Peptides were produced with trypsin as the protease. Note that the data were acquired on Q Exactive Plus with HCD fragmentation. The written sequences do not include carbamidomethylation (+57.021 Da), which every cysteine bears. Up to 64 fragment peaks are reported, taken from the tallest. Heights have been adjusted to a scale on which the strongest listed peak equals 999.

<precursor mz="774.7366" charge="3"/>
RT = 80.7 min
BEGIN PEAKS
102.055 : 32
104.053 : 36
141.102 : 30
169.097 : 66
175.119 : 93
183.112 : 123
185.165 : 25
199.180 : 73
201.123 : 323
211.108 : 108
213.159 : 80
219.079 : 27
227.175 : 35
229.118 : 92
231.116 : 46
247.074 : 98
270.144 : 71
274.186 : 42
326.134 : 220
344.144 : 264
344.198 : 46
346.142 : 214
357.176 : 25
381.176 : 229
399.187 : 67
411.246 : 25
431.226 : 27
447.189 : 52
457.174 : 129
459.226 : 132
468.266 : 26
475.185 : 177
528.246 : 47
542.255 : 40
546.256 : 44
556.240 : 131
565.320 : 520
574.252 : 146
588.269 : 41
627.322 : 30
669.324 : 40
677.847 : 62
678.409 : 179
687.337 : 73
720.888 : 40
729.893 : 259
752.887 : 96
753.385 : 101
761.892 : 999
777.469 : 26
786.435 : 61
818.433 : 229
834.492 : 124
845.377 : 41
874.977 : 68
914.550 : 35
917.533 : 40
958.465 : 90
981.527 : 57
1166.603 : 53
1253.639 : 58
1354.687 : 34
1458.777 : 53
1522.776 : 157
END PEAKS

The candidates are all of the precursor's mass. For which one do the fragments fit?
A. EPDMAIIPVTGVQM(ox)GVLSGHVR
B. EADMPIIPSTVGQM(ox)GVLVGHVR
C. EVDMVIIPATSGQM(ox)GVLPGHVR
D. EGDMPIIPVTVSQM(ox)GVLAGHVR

C, which is EVDMVIIPATSGQM(ox)GVLPGHVR. Looking at matched b and y ions, we get 4 for A, 4 for B, 23 for C and 4 for D.

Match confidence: 99%
Interpreted peaks: a1 (102.055), imm(M) (104.053), internal PA-CO (141.102), internal PA (169.097), y1 (175.119), internal VI-CO (185.165), internal II-CO (199.180), a2 (201.123), b2-H2O (211.108), internal VI (213.159), internal DM-CO (219.079), internal II (227.175), b2 (229.118), internal MV (231.116), internal DM (247.074), internal PAT (270.144), y2 (274.186), b3-H2O (326.134), b3 (344.144), internal MVI (344.198), internal VDM (346.142), internal PATS (357.176), y3 (411.246), a4 (447.189), b4-H2O (457.174), internal DMVI (459.226), y4 (468.266), b4 (475.185), internal PATSGQ (542.255), a5 (546.256), b5-H2O (556.240), y5 (565.320), b5 (574.252), y12 2+ (627.322), b6-H2O (669.324), y13 2+ (677.847), y6 (678.409), b6 (687.337), y15-CH4SO 2+ (729.893), y15-H2O 2+ (752.887), y15-NH3 2+ (753.385), y15 2+ (761.892), y7 (777.469), y16-CH4SO 2+ (786.435), y16 2+ (818.433), y8 (834.492), y17 2+ (874.977), y9-CH4SO (917.533), y9 (981.527), y11 (1166.603), y12 (1253.639), y13 (1354.687), y15-CH4SO (1458.777), y15 (1522.776)